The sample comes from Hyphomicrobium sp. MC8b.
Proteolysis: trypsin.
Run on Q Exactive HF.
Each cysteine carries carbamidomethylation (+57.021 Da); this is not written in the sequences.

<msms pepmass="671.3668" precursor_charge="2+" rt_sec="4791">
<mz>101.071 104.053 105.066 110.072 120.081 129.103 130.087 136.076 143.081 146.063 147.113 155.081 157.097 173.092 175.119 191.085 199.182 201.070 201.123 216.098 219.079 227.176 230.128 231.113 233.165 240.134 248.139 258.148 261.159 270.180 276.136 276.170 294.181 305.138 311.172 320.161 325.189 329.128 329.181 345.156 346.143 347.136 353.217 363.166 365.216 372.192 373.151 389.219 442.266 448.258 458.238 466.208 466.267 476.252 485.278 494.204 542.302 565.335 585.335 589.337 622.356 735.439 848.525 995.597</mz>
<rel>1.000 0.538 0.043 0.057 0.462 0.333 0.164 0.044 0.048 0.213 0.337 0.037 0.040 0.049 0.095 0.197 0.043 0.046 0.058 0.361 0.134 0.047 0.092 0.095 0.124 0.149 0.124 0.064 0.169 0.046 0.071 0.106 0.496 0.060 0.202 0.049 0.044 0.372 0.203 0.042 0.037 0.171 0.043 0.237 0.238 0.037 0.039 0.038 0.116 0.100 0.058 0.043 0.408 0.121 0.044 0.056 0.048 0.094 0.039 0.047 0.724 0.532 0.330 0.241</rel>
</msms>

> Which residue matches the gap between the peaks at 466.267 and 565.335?
Taking the difference yields 99.068, in agreement with valine (V), residue mass 99.068.

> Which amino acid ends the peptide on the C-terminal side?
Lysine, i.e. K.

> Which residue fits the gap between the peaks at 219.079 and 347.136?
The gap comes to 128.057. The residue that fits is glutamine (Q), residue mass 128.059.

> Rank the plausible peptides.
{"MSQFLLGVTAFK": "high, 99%"}

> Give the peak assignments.
147.113 → y1
294.181 → y2
365.216 → y3
466.267 → y4
565.335 → y5
622.356 → y6
735.439 → y7
848.525 → y8
995.597 → y9
219.079 → b2
347.136 → b3
494.204 → b4
129.103 → y1-H2O
130.087 → y1-NH3
276.170 → y2-H2O
448.258 → y4-H2O
201.070 → b2-H2O
329.128 → b3-H2O
191.085 → a2
155.081 → internal TA-H2O
157.097 → internal GV
173.092 → internal TA
199.182 → internal LL-CO
201.123 → internal VT
216.098 → internal SQ
227.176 → internal LL
233.165 → internal FL-CO
248.139 → internal QF-CO
261.159 → internal FL
270.180 → internal LGV
276.136 → internal QF
320.161 → internal TAF
329.181 → internal GVTA
345.156 → internal SQF-H2O
363.166 → internal SQF
389.219 → internal QFL
476.252 → internal SQFL
101.071 → immonium Q
104.053 → immonium M
120.081 → immonium F

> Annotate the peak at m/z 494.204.
m/z 494.204 is assigned as b4, that is, the first 4 residues (MSQF), charge 1+.

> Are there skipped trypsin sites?
Missed sites: 0.

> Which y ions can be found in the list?
y1, y2, y3, y4, y5, y6, y7, y8 and y9.